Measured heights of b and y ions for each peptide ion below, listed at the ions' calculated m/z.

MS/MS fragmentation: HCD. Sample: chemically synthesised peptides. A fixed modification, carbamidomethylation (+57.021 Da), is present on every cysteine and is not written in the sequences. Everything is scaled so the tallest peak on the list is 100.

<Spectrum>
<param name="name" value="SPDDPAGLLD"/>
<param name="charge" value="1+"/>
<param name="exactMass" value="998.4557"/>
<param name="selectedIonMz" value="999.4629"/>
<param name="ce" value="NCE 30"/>
<productMz>753.3414 585.3243 415.1460 640.2573 583.2358 866.4254 512.1987 300.1190 700.3512 185.0921</productMz>
<intensity>100 97 84 48 38 33 16 12 8 7</intensity>
<ion>"b8" "y6" "b4" "b7" "b6" "b9" "b5" "b3" "y7" "b2"</ion>
</Spectrum>

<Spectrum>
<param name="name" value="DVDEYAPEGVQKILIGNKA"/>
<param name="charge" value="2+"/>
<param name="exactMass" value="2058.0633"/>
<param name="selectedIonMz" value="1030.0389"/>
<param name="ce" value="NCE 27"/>
<productMz>683.9062 389.2143 1366.8053 459.1722 693.2726 719.4248 622.2355 865.4778 502.2984 615.3824 330.1296 922.9913 218.1499 800.9565 1140.7100 972.5255 984.6201 1437.8424 215.1026 728.4665 332.1928 1075.4579 1444.6954 985.5151 1083.6885 1269.7526 1557.7795 570.8586 779.3934 835.9354 864.4462 919.3680</productMz>
<intensity>100 84 84 75 63 52 48 38 34 34 31 26 25 25 18 15 15 15 14 13 12 8 8 5 4 4 4 3 3 3 2 2</intensity>
<ion>"y13++" "y4" "y13" "b4" "b6" "y14++" "b5" "y16++" "y5" "y6" "b3" "y17++" "y2" "y15++" "y11" "y18++" "y9" "y14" "b2" "y7" "y3" "b10" "b13" "b18++" "y10" "y12" "b14" "y11++" "b14++" "b15++" "b16++" "b8"</ion>
</Spectrum>

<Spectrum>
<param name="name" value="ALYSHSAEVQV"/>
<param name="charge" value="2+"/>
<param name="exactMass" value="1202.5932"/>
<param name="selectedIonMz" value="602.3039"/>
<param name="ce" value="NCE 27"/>
<productMz>859.3945 958.4629 246.1448 1086.5215 479.7351 430.2009 185.1284 543.7643 730.3519 118.0863 1019.4792 659.3148 345.2133 572.2827 856.4159 348.1918</productMz>
<intensity>100 83 22 17 15 14 12 11 9 8 7 5 4 4 3 1</intensity>
<ion>"b8" "b9" "y2" "b10" "b9++" "b8++" "b2" "b10++" "b7" "y1" "y9" "b6" "y3" "b5" "y8" "b3"</ion>
</Spectrum>

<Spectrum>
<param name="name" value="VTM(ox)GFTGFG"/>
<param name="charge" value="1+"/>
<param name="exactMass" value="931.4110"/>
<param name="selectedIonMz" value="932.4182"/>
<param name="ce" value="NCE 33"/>
<productMz>405.1802 552.2487 223.1077 381.1768 710.3178 201.1234 653.2963 348.1588 528.2453 280.1292 833.3498 732.3021</productMz>
<intensity>100 50 35 28 26 23 23 22 19 12 12 11</intensity>
<ion>"b4" "b5" "y2" "y4" "b7" "b2" "b6" "b3" "y5" "y3" "y8" "y7"</ion>
</Spectrum>

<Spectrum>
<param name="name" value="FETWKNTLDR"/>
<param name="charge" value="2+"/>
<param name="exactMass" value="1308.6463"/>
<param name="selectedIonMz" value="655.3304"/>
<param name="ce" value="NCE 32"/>
<productMz>618.3206 746.4155 175.1190 277.1183 517.2749 1033.5425 932.4948 378.1660 504.2776 581.7962 466.7511 373.7114 290.1459 403.2299 1135.5419 1162.5851</productMz>
<intensity>100 97 72 69 62 53 50 41 25 25 16 12 9 9 6 6</intensity>
<ion>"y5" "y6" "y1" "b2" "y8++" "y8" "y7" "b3" "y4" "y9++" "y7++" "y6++" "y2" "y3" "b9" "y9"</ion>
</Spectrum>

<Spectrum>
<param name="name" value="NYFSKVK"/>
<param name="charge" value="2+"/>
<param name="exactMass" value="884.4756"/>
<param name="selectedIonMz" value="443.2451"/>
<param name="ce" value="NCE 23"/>
<productMz>608.3766 278.1135 461.3082 386.2236 771.4399 147.1128 425.1819 246.1812 739.3774 374.2762</productMz>
<intensity>100 23 21 19 15 10 7 4 4 3</intensity>
<ion>"y5" "b2" "y4" "y6++" "y6" "y1" "b3" "y2" "b6" "y3"</ion>
</Spectrum>

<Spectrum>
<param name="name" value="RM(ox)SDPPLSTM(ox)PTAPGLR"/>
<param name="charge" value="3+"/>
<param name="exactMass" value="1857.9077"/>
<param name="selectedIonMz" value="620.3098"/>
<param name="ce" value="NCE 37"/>
<productMz>711.4148 506.2028 603.2555 302.1314 442.2773 350.6578 513.3143 614.3621 175.1190 813.3923 356.2110 253.6050 407.1998 858.4502 900.4244 221.6423 450.7158 1001.4720 1046.5299</productMz>
<intensity>100 53 46 23 19 18 13 13 11 10 9 5 5 5 3 2 2 2 2</intensity>
<ion>"y7" "b4" "b5" "b5++" "y4" "b6++" "y5" "y6" "y1" "b7" "y7++" "b4++" "b7++" "y8" "b8" "y4++" "b8++" "b9" "y10"</ion>
</Spectrum>

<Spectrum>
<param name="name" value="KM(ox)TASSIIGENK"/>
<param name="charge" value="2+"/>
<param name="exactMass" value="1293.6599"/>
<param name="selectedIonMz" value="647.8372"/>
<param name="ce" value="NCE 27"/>
<productMz>1019.5367 1166.5721 261.1557 447.2198 848.4546 560.3038 847.4520 1034.5187 276.1376 918.4891 583.7897 735.3705 448.2224 760.4199 147.1128 1148.5616 574.7844 377.1853 390.1983 535.2545 622.2865 905.4761 673.3879 453.2417 517.7630</productMz>
<intensity>100 80 75 74 58 41 39 36 33 29 28 27 23 21 17 17 15 9 8 8 8 8 7 3 3</intensity>
<ion>"y10" "y11" "y2" "y4" "b8" "y5" "y8" "b10" "b2" "y9" "y11++" "b7" "b4" "y7" "y1" "b11" "b11++" "b3" "y3" "b5" "b6" "b9" "y6" "b9++" "b10++"</ion>
</Spectrum>

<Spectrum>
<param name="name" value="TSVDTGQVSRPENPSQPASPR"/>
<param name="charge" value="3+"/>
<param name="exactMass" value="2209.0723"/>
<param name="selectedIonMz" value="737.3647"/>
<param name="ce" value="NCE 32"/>
<productMz>961.9694 853.9321 904.4559 711.8578 761.3920 527.2936 1011.5036 189.0870 953.4799 825.4213 839.4370 403.1823 668.3419 1179.5753 655.3522 1055.0197 420.2221 264.1505 742.3842 272.1717 288.1554 504.2300 1031.5116 359.2037 430.2408 590.2913 689.3101 1371.6499 175.1190 788.3785</productMz>
<intensity>100 72 68 38 35 34 33 31 23 20 12 9 9 8 7 7 5 4 4 3 3 3 3 2 2 2 2 2 1 1</intensity>
<ion>"y18++" "y16++" "y17++" "y13++" "y14++" "y5" "y19++" "b2" "y9" "y15++" "y8" "b4" "y12++" "y11" "y6" "y20++" "y8++" "y5++" "y7" "y2" "b3" "b5" "b10" "y3" "y4" "y11++" "b7" "b13" "y1" "b8"</ion>
</Spectrum>

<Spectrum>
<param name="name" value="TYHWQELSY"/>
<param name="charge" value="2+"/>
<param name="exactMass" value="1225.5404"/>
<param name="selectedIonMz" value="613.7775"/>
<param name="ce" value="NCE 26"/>
<productMz>269.1132 182.0812 958.4418 845.3577 1045.4738 523.2405 716.3151 402.1772 423.1825 588.2565 479.7245 382.1973 962.4366</productMz>
<intensity>100 76 74 64 35 20 19 16 10 10 8 5 1</intensity>
<ion>"y2" "y1" "b7" "b6" "b8" "b8++" "b5" "b3" "b6++" "b4" "b7++" "y3" "y7"</ion>
</Spectrum>